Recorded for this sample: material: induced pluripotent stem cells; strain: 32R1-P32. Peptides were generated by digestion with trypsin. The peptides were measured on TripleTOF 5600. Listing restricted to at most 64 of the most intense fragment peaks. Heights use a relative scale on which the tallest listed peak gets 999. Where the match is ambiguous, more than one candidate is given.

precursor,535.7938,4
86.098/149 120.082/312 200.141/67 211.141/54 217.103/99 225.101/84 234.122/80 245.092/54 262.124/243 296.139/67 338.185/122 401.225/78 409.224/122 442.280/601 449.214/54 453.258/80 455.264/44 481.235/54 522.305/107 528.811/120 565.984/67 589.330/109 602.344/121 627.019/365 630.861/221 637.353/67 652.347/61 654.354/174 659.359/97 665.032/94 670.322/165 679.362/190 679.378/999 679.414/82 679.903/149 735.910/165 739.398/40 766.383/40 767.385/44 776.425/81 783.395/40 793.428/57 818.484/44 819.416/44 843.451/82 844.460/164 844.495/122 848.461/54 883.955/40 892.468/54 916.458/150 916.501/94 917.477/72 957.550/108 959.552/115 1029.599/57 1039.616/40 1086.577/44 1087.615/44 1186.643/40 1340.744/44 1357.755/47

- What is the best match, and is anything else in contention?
  FNLASHLPGFFVRPDLGPR (confident, 99%)

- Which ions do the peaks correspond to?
    86.098 immonium L/I
  120.082 immonium F
  225.101 int. SH
  234.122 a2
  245.092 b2-NH3
  262.124 b2
  296.139 int. ASH
  338.185 int. SHL
  409.224 int. LASH
  442.280 y4
  453.258 y12^3
  455.264 y8^2
  528.811 y9^2
  589.330 y16^3
  602.344 y10^2
  627.019 y17^3
  630.861 y11^2
  654.354 y6
  665.032 y18^3
  670.322 b6
  679.378 y12^2
  735.910 y13^2
  766.383 b7-NH3
  793.428 y7-NH3
  1186.643 y10-NH3
  1340.744 y12-NH3
  1357.755 y12

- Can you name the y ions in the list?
  y4, y6, y8, y9, y10, y11, y12, y13, y16, y17 and y18.